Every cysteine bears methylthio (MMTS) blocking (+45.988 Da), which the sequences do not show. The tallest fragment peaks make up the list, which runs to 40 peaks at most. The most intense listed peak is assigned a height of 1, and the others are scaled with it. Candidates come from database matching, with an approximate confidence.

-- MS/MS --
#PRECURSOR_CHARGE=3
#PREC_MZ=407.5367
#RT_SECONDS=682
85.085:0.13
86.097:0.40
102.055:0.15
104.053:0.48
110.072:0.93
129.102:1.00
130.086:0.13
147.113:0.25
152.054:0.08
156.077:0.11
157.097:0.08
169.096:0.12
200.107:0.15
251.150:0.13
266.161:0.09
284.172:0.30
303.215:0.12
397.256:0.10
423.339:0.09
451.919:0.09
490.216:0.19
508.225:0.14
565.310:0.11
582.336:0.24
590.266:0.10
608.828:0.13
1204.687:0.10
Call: KMM(ox)TMGQLHK (weak); alternatively KM(ox)MTMGQLHK (weak)
Source protein: Myosin light chain alkali (LOC103508000, A0A1S3CZ62); Observed mass: 1219.588 Da
Explained peaks under the best match:
imm. L/I	86.097
imm. M	104.053
imm. H	110.072
y1-H2O	129.102
y1-NH3	130.086
y1	147.113
LH internal	251.150
y2-H2O	266.161
y2	284.172
y3	397.256
b4-H2O	490.216
b4	508.225
y5-NH3	565.310
y5	582.336

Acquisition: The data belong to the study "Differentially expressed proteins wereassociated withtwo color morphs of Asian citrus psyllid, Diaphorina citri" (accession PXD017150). This one is from Diaphorina citri. The proteins underwent trypsin digestion. The mass spectrometer was Q Exactive.